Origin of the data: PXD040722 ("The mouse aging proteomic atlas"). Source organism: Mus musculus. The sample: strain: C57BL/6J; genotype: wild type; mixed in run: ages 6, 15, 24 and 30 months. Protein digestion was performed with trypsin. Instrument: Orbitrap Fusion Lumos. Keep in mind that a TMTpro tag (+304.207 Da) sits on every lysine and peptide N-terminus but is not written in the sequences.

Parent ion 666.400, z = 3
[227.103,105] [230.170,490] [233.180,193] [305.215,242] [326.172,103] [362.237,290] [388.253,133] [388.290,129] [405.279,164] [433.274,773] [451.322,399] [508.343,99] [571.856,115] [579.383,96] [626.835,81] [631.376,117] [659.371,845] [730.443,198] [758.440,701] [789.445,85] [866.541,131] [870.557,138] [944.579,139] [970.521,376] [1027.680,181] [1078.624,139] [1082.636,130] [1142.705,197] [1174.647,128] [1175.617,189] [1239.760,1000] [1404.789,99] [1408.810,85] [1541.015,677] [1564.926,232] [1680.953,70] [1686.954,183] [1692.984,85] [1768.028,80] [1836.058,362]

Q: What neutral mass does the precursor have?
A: By the relation M = (m/z − 1.00728) × 3, M is 1996.178 Da.

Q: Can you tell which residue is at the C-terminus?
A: Lysine, symbol K.

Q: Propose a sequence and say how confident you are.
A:
#1 GAPEVPDSGKK [confident, 99%]

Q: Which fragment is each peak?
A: {"227.103": "internal-PE", "305.215": "whole tag", "326.172": "internal-PEV", "362.237": "b_1", "405.279": "a_2", "433.274": "b_2", "451.322": "y_1", "571.856": "y_5^2", "631.376": "a_4", "659.371": "b_4", "730.443": "a_5", "758.440": "b_5", "789.445": "internal-PDSGK", "970.521": "b_7", "1027.680": "y_4", "1142.705": "y_5", "1239.760": "y_6", "1564.926": "y_9"}

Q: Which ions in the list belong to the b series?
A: b1, b2, b4, b5 and b7.

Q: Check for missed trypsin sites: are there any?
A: Uncut after K10; total 1.

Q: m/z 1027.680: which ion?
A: That peak, m/z 1027.680, is y_4: the last 4 residues (SGKK), charge 1+.

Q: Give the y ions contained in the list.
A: y1, y4, y5, y6 and y9.